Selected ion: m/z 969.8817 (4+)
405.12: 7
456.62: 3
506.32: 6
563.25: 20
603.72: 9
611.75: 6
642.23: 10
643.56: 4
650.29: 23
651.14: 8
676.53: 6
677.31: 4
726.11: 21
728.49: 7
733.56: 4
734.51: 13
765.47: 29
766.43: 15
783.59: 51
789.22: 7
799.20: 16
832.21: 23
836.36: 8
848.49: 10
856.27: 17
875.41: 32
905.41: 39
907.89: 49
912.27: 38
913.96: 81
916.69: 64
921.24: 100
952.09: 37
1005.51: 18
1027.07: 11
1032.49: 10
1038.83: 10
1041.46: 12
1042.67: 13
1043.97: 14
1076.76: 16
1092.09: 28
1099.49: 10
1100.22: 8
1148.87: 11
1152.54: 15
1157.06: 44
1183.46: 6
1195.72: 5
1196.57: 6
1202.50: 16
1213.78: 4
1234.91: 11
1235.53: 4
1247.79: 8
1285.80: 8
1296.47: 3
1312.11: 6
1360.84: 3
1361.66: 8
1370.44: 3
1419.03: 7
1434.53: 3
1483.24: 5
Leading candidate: (+229.16)-RQES(+79.97)QQREVDQDDEENS(+79.97)EEDEM(+15.99)DSGTMVR, probability 99%
Modified residues: a TMT 6/10/11-plex tag on the N-terminus, phosphorylation on S4, phosphorylation on S17 and oxidation on M22
Calculated mass: 3875.4975 Da
Precursor error: +0.0 ppm
Intensity explained: 53%
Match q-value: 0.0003
Species: Homo sapiens
Annotation:
405.12: 7 [y(3)]
456.62: 3 [y(8)^2+]
506.32: 6 [y(4)]
563.25: 20 [y(5)]
603.72: 9 [unknown]
611.75: 6 [b(7)^2+]
642.23: 10 [unknown]
643.56: 4 [unknown]
650.29: 23 [y(6)]
651.14: 8 [y(6) M+1]
676.53: 6 [b(8)^2+]
677.31: 4 [unknown]
726.11: 21 [b(9)^2+]
728.49: 7 [unknown]
733.56: 4 [unknown]
734.51: 13 [b(10)-98^2+]
765.47: 29 [y(7)]
766.43: 15 [y(7) M+1]
783.59: 51 [b(10)^2+]
789.22: 7 [b(17)-98^3+]
799.20: 16 [y(14)-98^2+]
832.21: 23 [b(18)-98^3+]
836.36: 8 [unknown]
848.49: 10 [y(14)^2+]
856.27: 17 [b(12)-98^2+]
875.41: 32 [b(19)-98^3+]
905.41: 39 [b(12)^2+ or y(23)-98^3+]
907.89: 49 [b(19)^3+]
912.27: 38 [y(8)]
913.96: 81 [unknown]
916.69: 64 [unknown]
921.24: 100 [unknown]
952.09: 37 [unknown]
1005.51: 18 [b(22)-98^3+]
1027.07: 11 [b(14)^2+]
1032.49: 10 [unknown]
1038.83: 10 [unknown]
1041.46: 12 [y(9)]
1042.67: 13 [b(15)-98^2+]
1043.97: 14 [unknown]
1076.76: 16 [b(23)^3+]
1092.09: 28 [unknown]
1099.49: 10 [b(16)-98^2+]
1100.22: 8 [unknown]
1148.87: 11 [b(16)^2+]
1152.54: 15 [unknown]
1157.06: 44 [unknown]
1183.46: 6 [b(17)-98^2+]
1195.72: 5 [unknown]
1196.57: 6 [unknown]
1202.50: 16 [unknown]
1213.78: 4 [y(20)^2+]
1234.91: 11 [b(28)^3+]
1235.53: 4 [unknown]
1247.79: 8 [b(18)-98^2+]
1285.80: 8 [unknown]
1296.47: 3 [b(18)^2+]
1312.11: 6 [b(19)-98^2+]
1360.84: 3 [unknown]
1361.66: 8 [unknown]
1370.44: 3 [unknown]
1419.03: 7 [unknown]
1434.53: 3 [b(21)-98^2+]
1483.24: 5 [b(21)^2+]

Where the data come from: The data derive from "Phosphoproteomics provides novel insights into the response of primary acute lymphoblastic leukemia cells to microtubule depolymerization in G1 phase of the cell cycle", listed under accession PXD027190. The sample was prepared from Homo sapiens. RIPA lysis, FASP trypsin/LysC digestion, TMT10-plex labelling, TiO2 and Fe-NTA phosphopeptide enrichment, basic pH RP fractionation into 18 super-fractions, nanoLC C18, Orbitrap Fusion Lumos SPS-MS3. Conditions of this sample: strain: ALL-5 primary acute lymphoblastic leukemia cells; material: cells (G1 phase, elutriated); health: acute lymphoblastic leukemia; medium: Iscove's Modified Dulbecco's Medium with supplements; extract: phosphopeptide enriched (TiO2 and Fe-NTA). Digested with trypsin. The spectra were recorded on Orbitrap Fusion Lumos. Fragment m/z values are accurate only to about 0.5.